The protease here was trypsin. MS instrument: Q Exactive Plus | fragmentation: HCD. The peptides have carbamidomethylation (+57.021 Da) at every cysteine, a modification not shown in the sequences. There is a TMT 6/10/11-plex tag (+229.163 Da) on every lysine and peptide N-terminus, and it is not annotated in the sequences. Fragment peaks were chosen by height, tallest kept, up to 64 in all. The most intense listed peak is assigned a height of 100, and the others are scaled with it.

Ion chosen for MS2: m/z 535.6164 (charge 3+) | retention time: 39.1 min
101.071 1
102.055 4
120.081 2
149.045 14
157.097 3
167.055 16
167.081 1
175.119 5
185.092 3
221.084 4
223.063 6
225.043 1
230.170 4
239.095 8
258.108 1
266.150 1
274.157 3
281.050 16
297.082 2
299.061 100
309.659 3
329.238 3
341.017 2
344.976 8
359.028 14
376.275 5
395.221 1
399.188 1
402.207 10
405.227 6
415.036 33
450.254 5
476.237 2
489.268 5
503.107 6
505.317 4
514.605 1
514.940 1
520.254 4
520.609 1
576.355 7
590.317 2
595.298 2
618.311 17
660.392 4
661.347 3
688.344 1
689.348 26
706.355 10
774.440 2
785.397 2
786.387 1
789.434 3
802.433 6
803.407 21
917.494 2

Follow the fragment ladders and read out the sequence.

Precursor m/z 535.6164 at 3+ works out to 1603.827 Da neutral mass.

Beginning at water plus a proton (19.018), read the y ions from the C-terminus:
y1 175.119: +156.101 = R
y3 405.227: +230.108 = a gap consistent with E + T, or M + V
y4 520.254: +115.027 = D
y6 706.355: +186.101 = a gap consistent with S + V
y7 803.407: +97.052 = P
Delta mass, final y ion to intact peptide (MH+): 801.43 = an open gap

Start at 1.007 (a proton) and follow the b series from the N-terminus:
b1 329.238: +328.231 = V with the terminal +229.16
b2 489.268: +160.030 = C(+57.02)
b3 618.311: +129.043 = E
b4 689.348: +71.037 = A
b5 802.433: +113.085 = L/I

Result: VCEALP{186.101}D{230.108}R, incomplete where a mass is shown. Mass does not tell L from I, so L stands for either.

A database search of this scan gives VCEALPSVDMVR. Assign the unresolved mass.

186.101 Da is SV, whose residues add up to 186.100.
230.108 Da is MV, whose residues add up to 230.109.
The peptide's calculated mass is 1603.826 Da.

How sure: confident
What each peak is: imm(E) = 102.055, y1+ = 175.119, tag ion = 230.170, b1+ = 329.238, int(PSVD) = 399.188, y7++ = 402.207, y3+ = 405.227, b2+ = 489.268, y4+ = 520.254, a3+ = 590.317, b3+ = 618.311, y6-H2O+ = 688.344, b4+ = 689.348, y6+ = 706.355, a5+ = 774.440, y7-H2O+ = 785.397, y7-NH3+ = 786.387, b5+ = 802.433, y7+ = 803.407